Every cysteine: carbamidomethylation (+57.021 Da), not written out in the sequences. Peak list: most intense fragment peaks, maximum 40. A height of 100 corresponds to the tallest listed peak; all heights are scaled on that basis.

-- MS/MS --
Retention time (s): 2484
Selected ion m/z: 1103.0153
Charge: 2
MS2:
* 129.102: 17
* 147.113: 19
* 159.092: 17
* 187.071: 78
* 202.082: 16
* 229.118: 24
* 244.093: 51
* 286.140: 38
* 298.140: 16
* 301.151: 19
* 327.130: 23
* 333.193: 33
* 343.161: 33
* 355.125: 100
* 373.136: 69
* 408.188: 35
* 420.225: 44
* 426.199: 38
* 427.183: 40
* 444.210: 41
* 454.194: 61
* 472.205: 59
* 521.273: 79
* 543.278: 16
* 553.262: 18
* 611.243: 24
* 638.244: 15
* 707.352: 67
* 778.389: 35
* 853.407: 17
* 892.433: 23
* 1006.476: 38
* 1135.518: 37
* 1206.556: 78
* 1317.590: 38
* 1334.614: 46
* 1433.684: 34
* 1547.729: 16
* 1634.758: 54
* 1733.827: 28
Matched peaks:
mz,ion
147.113,y(1) +K
333.193,y(2) +W
420.225,y(3) +S
521.273,y(4) +T
707.352,y(5) +W
778.389,y(6) +A
892.433,y(7) +N
1006.476,y(8) +N
1135.518,y(9) +E
1206.556,y(10) +A
1334.614,y(11) +Q
1433.684,y(12) +V
1547.729,y(13) +N
1634.758,y(14) +S
1733.827,y(15) +V
187.071,b(2) +EG
244.093,b(3) +G
373.136,b(4) +E
472.205,b(5) +V
129.102,y(1)-H2O
1317.590,y(11)-NH3
355.125,b(4)-H2O
454.194,b(5)-H2O
553.262,b(6)-H2O
853.407,b(9)-H2O
444.210,a(5)
202.082,int(SN)
229.118,int(EV)
286.140,int(GEV)
301.151,int(VSN)
343.161,int(GGEV)
159.092,imm W
Peptide: EGGEVVSNVQAENNAWTSWK
Estimated confidence: 0.99
Elemental formula: C95H141N27O34; Error: +1.2 ppm; Cleavages seen: 18 of 19; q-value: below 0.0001; Observed mass: 2204.016 Da; Stretches of unproven order: E1-G2

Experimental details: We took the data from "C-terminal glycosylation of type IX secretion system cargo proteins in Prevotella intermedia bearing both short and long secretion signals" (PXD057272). Species: Prevotella intermedia ATCC 25611 = DSM 20706. Sample details: strain: ATCC 25611; medium: brain-heart infusion and tryptic soy broth with hemin, vitamin K and cysteine; time: 24 h growth. Digest: trypsin. For these measurements the instrument was Orbitrap Fusion Lumos.